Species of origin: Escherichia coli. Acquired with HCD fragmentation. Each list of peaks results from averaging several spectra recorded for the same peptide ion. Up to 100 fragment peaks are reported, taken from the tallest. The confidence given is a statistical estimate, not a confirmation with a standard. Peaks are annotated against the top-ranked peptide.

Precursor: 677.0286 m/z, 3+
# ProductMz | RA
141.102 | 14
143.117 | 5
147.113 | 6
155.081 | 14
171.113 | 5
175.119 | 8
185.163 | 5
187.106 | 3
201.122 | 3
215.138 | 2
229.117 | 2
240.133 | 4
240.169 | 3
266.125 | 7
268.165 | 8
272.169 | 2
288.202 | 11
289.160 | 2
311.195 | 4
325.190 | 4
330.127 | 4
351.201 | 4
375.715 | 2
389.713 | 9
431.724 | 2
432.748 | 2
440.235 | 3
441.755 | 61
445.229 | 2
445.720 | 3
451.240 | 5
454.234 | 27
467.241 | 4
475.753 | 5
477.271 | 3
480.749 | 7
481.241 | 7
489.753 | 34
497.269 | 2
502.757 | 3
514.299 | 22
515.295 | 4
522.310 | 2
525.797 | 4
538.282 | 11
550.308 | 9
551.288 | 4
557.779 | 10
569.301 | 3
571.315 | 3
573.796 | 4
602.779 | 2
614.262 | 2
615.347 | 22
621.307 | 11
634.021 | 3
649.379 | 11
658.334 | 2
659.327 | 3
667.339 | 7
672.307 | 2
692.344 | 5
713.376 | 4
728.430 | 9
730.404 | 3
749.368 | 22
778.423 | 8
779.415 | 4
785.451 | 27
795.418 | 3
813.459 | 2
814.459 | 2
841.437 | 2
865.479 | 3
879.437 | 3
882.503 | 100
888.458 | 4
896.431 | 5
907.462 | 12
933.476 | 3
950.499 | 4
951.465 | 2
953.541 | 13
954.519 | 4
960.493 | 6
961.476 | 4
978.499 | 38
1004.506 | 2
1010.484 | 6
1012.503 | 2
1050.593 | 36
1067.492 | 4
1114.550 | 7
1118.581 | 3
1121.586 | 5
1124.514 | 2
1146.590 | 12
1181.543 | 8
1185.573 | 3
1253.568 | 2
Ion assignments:
y1 +R: 175.12
y2 +L: 288.20
y4 +PE: 514.30
y5 +T: 615.35
y6 +I: 728.43
y7 +G: 785.45
y8 +P: 882.50
y8(2+): 441.76
y9 +A: 953.54
y9(2+): 477.27
y10 +P: 1050.59
y10(2+): 525.80
b2 +HQ: 266.13
b4 +K[+58.0055]V: 551.29
y4-NH3: 497.27
y8-NH3: 865.48
y8-H2O(2+): 432.75
b7-H2O(2+): 445.72
b8-H2O: 961.48
b8-H2O(2+): 481.24
internal GI-CO: 143.12
internal PG: 155.08
internal GI: 171.11
internal VE-CO: 201.12
internal IT: 215.14
internal VE: 229.12
internal APA: 240.13
internal PGI: 268.17
internal EEA: 330.13
y4 13C: 515.30
Peptide: HQK[+58.0055]VVEEAPAPGITPELR
Est. probability: 99%
Molecular formula: C89H145N25O29; Bonds covered: 11 of 17; Protein match: Biotin carboxylase (accC, P24182); Species: Escherichia coli